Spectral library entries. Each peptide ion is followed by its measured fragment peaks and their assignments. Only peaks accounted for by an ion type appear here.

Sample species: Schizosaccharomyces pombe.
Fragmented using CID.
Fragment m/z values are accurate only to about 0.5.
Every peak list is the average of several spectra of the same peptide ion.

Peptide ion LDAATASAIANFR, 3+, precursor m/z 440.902
-----
175.20	5 <y(1)+>,
229.20	6 <b(2)+>,
310.80	24 <y(5)++>,
322.30	6 <y(2)+>,
342.20	52 <b(8)-H2O++>,
351.20	11 <b(8)++>,
389.90	5 <y(7)++>,
407.70	61 <b(9)++>,
419.20	16 <y(3)-NH3+>,
436.30	17 <y(3)+>,
472.40	4 <b(5)+>,
507.30	100 <y(4)+>,
508.30	20 <y(4)+ M+1>,
511.30	4 <y(10)++>,
543.30	3 <b(6)+>,
547.00	9 <y(11)++>,
604.40	8 <y(12)++>,
620.40	30 <y(5)+>,
621.50	8 <y(5)+ M+1>,
630.30	4 <b(7)+>,
683.40	14 <b(8)-H2O+>,
684.40	6 <b(8)-H2O+ M+1>,
701.30	46 <b(8)+>,
702.30	12 <b(8)+ M+1>
-----
Reliability: 99%

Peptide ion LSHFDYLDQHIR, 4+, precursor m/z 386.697
-----
175.10	5 <y(1)+>,
277.20	11 <y(4)++>,
288.20	4 <y(2)+>,
425.30	5 <y(3)+>,
471.70	11 <y(11)-H2O+++>,
473.00	13 <y(7)++>,
477.80	100 <y(11)+++>,
496.50	16 <b(8)++>,
530.50	4 <y(8)++>,
600.30	2 <b(5)+>,
604.10	10 <y(9)++>,
763.40	5 <b(6)+>,
764.30	2 <b(6)+ M+1>
-----
Reliability: 99%

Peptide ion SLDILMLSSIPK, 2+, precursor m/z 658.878
-----
244.20	100 <y(2)+>,
357.30	39 <y(3)+>,
444.30	79 <y(4)+>,
524.20	28 <b(5)-H2O+>,
531.20	75 <y(5)+>,
542.40	28 <b(5)+>,
644.40	43 <y(6)+>,
673.30	14 <b(6)+>,
775.40	54 <y(7)+>,
786.40	58 <b(7)+>,
855.40	33 <b(8)-H2O+>,
856.40	14 <b(8)-H2O+ M+1>,
873.40	66 <b(8)+>,
888.40	44 <y(8)+>,
960.40	29 <b(9)+>,
1073.40	94 <b(10)+>,
1116.60	20 <y(10)+>
-----
Reliability: 99%